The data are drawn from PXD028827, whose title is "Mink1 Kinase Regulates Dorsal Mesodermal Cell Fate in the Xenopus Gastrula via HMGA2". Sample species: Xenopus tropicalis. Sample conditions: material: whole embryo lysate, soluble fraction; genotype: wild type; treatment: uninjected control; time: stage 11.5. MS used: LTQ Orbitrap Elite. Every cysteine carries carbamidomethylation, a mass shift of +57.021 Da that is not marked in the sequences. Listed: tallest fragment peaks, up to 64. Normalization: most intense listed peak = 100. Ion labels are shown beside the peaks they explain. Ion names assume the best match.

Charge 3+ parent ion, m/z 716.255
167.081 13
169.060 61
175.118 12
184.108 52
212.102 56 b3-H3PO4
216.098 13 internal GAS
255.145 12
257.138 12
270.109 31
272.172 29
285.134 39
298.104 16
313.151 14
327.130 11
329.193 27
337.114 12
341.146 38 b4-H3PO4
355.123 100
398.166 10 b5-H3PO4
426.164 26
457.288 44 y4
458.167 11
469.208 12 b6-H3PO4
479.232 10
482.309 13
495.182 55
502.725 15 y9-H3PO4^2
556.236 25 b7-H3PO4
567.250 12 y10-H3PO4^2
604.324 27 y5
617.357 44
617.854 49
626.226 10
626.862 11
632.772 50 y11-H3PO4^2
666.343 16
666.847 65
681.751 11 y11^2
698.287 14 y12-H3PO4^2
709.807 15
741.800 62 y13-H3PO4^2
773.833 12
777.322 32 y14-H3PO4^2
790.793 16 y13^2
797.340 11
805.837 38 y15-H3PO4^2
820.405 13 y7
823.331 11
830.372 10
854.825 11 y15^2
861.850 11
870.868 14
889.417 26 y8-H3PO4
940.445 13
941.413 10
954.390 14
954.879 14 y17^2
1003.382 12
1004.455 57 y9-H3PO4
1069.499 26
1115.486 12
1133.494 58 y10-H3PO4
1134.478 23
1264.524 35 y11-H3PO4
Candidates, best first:
- AS(ph)AEGASMMEDS(ph)SEM(ox)GPRK - 0.90
- AS(ph)AEGASMMEDSS(ph)EM(ox)GPRK - 0.05
The peaks do not settle the modification site.
PTMs: phosphorylation on S2, phosphorylation on S12 and oxidation on M15
Theoretical neutral mass: 2145.7455 Da
Explained intensity: 42%
Backbone bonds with an ion: 7 of 18
Order taken from the database: A1-S2, A3-E4, G5-A6, S7-M8, M9-S12, S13-E14, G16-K19